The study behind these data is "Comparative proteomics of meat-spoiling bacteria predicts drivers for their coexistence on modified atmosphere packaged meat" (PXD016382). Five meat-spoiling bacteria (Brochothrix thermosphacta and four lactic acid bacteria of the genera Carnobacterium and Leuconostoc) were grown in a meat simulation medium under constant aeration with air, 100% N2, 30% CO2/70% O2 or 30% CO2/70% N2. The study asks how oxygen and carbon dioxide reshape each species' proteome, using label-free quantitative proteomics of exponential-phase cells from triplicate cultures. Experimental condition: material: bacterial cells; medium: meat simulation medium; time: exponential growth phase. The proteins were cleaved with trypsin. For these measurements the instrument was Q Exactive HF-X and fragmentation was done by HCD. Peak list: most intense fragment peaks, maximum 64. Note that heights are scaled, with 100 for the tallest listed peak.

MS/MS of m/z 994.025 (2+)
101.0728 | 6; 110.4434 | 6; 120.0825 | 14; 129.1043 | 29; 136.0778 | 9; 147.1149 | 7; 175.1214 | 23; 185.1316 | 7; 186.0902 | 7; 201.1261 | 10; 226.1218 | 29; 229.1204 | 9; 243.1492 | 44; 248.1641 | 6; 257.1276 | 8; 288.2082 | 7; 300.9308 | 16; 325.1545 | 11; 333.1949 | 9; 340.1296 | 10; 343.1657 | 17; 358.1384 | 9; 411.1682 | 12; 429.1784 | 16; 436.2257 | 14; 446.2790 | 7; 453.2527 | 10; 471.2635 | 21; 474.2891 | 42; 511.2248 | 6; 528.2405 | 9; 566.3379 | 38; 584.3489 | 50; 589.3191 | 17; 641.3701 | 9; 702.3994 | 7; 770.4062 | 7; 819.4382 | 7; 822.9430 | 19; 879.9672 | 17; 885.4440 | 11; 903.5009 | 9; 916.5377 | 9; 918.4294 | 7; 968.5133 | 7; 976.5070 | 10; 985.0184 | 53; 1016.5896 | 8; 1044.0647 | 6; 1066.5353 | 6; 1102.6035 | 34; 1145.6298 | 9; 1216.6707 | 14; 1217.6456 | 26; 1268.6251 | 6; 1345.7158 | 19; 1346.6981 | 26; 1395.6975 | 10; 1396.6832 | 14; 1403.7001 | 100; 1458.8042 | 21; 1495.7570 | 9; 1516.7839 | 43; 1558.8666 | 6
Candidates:
#1 EVNKIGEDGETLIDWIR, 0.99
PTMs: none
Molecular formula: C87H139N23O30
Intensity explained: 58%
Residues the ladder does not order: E1-V2, E7-D8, G9-E10, T11-L12
Marked peaks: 175.1214 -> y1+, 201.1261 -> a2+, 229.1204 -> b2+, 243.1492 -> int(NK), 288.2082 -> y2+, 325.1545 -> b3-H2O+, 343.1657 -> b3+, 453.2527 -> b4-H2O+, 471.2635 -> b4+, 474.2891 -> y3+, 566.3379 -> b5-H2O+, 584.3489 -> b5+, 589.3191 -> y4+, 641.3701 -> b6+, 702.3994 -> y5+, 822.9430 -> y14++, 879.9672 -> y15++, 885.4440 -> b8+, 916.5377 -> y7+, 985.0184 -> parent-H2O++, 1102.6035 -> y9+, 1268.6251 -> b12-NH3+, 1403.7001 -> y12+, 1495.7570 -> b14-H2O+, 1516.7839 -> y13+
Further peaks fit a co-eluting peptide: ENNAVIEAELTNEIIASR, 2+, precursor 993.52. Ions: 333.1949 -> y3+, 358.1384 -> b3+, 429.1784 -> b4+, 446.2790 -> y4+, 903.5009 -> y8+, 1016.5896 -> y9+, 1145.6298 -> y10+, 1216.6707 -> y11+, 1345.7158 -> y12+, 1458.8042 -> y13+